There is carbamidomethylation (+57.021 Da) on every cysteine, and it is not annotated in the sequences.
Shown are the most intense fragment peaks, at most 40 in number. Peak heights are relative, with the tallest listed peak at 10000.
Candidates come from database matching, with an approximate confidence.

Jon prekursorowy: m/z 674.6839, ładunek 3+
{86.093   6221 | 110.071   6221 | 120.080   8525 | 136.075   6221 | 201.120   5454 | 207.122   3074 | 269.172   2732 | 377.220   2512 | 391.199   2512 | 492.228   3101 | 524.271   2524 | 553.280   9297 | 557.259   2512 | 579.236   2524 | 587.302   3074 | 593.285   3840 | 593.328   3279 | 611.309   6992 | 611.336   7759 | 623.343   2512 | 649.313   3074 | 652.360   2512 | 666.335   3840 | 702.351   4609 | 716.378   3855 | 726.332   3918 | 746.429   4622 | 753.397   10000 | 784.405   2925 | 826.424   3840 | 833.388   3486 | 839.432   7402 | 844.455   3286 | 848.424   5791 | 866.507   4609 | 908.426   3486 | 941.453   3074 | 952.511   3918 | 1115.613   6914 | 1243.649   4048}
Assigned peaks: 611.309 (y5); 726.332 (y6 +D); 839.432 (y7 +L); 952.511 (y8 +L); 1243.649 (y10 +QY); 666.335 (b6); 110.071 (imm H); 120.080 (imm F); 136.075 (imm Y)
Proposed peptide: VSFANFIQYLLDPHTEK
Probability: 90%
PTMs: none
Matched intensity: 28%
From protein: Carbohydrate sulfotransferase 12 (CHST12, Q9NRB3)
Species: Homo sapiens
Observed mass: 2021.030 Da

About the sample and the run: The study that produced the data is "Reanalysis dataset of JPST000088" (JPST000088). Biological source: Homo sapiens. Digestion of the proteins employed trypsin. The mass spectrometer used for acquisition was TripleTOF 5600.